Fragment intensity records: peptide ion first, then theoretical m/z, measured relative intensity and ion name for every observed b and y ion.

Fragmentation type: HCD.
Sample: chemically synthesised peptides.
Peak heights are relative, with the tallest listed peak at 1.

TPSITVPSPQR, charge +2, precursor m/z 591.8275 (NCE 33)
175.119 / 0.182 = y1, 199.108 / 0.311 = b2, 286.140 / 0.134 = b3, 292.661 / 0.017 = y5++, 342.195 / 0.015 = y6++, 399.224 / 0.111 = b4,
400.230 / 0.040 = y3, 487.262 / 0.021 = y4, 500.271 / 0.087 = b5, 541.304 / 0.109 = y10++, 584.315 / 1.000 = y5, 599.340 / 0.050 = b6,
683.383 / 0.193 = y6, 784.431 / 0.561 = y7, 880.477 / 0.051 = b9, 897.515 / 0.092 = y8, 984.547 / 0.193 = y9

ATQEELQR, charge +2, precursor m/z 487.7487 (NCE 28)
173.092 / 0.484 = b2, 175.119 / 0.661 = y1, 303.178 / 0.134 = y2, 401.706 / 0.329 = y6++, 416.262 / 0.115 = y3, 452.230 / 0.094 = y7++,
545.304 / 0.367 = y4, 674.347 / 1.000 = y5, 802.405 / 0.833 = y6

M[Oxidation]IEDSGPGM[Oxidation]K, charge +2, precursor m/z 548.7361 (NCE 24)
147.113 / 0.046 = y1, 261.127 / 0.419 = b2, 294.148 / 0.020 = y2, 351.170 / 0.016 = y3, 390.169 / 0.189 = b3, 418.676 / 0.013 = y8++,
448.222 / 0.107 = y4, 475.218 / 0.011 = y9++, 505.244 / 0.126 = y5, 592.276 / 0.147 = y6, 649.250 / 0.021 = b6, 707.303 / 0.367 = y7,
803.324 / 0.012 = b8, 836.345 / 1.000 = y8, 949.430 / 0.078 = y9

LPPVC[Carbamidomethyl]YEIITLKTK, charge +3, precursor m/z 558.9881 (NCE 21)
147.113 / 0.003 = y1, 211.144 / 0.146 = b2, 248.160 / 0.006 = y2, 295.697 / 0.007 = y5++, 308.197 / 0.002 = b3, 352.239 / 0.024 = y6++,
376.255 / 0.008 = y3, 407.265 / 0.002 = b4, 408.781 / 0.018 = y7++, 489.340 / 0.009 = y4, 567.296 / 0.011 = b5, 590.387 / 0.070 = y5,
634.850 / 0.016 = y10++, 684.384 / 0.013 = y11++, 703.471 / 0.046 = y6, 730.359 / 0.013 = b6, 732.910 / 1.000 = y12++, 781.437 / 0.132 = y13++,
816.555 / 0.016 = y7, 859.402 / 0.048 = b7, 972.486 / 0.039 = b8, 1085.570 / 0.002 = b9, 1268.692 / 0.003 = y10

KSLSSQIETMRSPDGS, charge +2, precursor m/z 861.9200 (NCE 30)
216.134 / 0.240 = b2, 329.218 / 0.256 = b3, 375.151 / 0.342 = y4, 416.250 / 0.145 = b4, 462.183 / 0.236 = y5, 503.282 / 0.100 = b5,
618.284 / 0.301 = y6, 631.332 / 0.380 = b11++, 631.341 / 0.380 = b6, 674.848 / 0.079 = b12++, 744.425 / 0.270 = b7, 749.325 / 0.267 = y7,
780.888 / 0.924 = b14++, 797.872 / 0.045 = y15++, 809.399 / 0.175 = b15++, 850.372 / 0.657 = y8, 873.468 / 0.179 = b8, 974.515 / 0.093 = b9,
979.415 / 1.000 = y9, 1092.499 / 0.681 = y10, 1105.556 / 0.092 = b10, 1220.558 / 0.329 = y11, 1261.657 / 0.098 = b11, 1307.590 / 0.418 = y12,
1348.689 / 0.066 = b12, 1394.622 / 0.416 = y13, 1507.706 / 0.101 = y14, 1594.738 / 0.058 = y15

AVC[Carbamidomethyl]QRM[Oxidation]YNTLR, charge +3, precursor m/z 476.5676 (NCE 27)
171.113 / 0.082 = b2, 175.119 / 0.016 = y1, 288.203 / 0.005 = y2, 308.155 / 0.003 = b5++, 331.143 / 0.017 = b3, 381.673 / 0.003 = b6++,
389.251 / 0.024 = y3, 485.250 / 0.049 = y7++, 503.294 / 0.033 = y4, 549.280 / 0.122 = y8++, 629.295 / 1.000 = y9++, 666.357 / 0.023 = y5,
678.829 / 0.077 = y10++, 813.392 / 0.004 = y6

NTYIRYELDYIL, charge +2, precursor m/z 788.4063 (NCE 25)
132.102 / 0.039 = y1, 216.098 / 0.141 = b2, 245.186 / 0.391 = y2, 379.161 / 0.070 = b3, 408.249 / 0.038 = y3, 470.730 / 0.021 = b7++,
492.245 / 0.021 = b4, 523.276 / 0.006 = y4, 527.272 / 0.025 = b8++, 584.785 / 0.502 = b9++, 636.360 / 0.010 = y5, 648.346 / 0.055 = b5,
666.317 / 0.393 = b10++, 722.859 / 0.056 = b11++, 811.410 / 0.030 = b6, 940.452 / 0.115 = b7, 1053.536 / 0.142 = b8, 1084.567 / 0.026 = y8,
1168.563 / 0.764 = b9, 1197.651 / 0.035 = y9, 1331.627 / 1.000 = b10, 1360.715 / 0.043 = y10, 1444.711 / 0.050 = b11

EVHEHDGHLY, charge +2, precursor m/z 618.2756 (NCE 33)
182.081 / 0.130 = y1, 229.118 / 0.043 = b2, 295.165 / 0.296 = y2, 366.177 / 0.411 = b3, 432.224 / 0.064 = y3, 471.197 / 1.000 = b8++,
489.246 / 0.112 = y4, 495.220 / 0.242 = b4, 504.220 / 0.600 = y8++, 527.739 / 0.312 = b9++, 553.754 / 0.077 = y9++, 604.273 / 0.178 = y5,
632.279 / 0.079 = b5, 741.331 / 0.340 = y6, 747.306 / 0.197 = b6, 804.327 / 0.300 = b7, 870.374 / 0.227 = y7, 941.386 / 0.361 = b8,
1007.433 / 0.180 = y8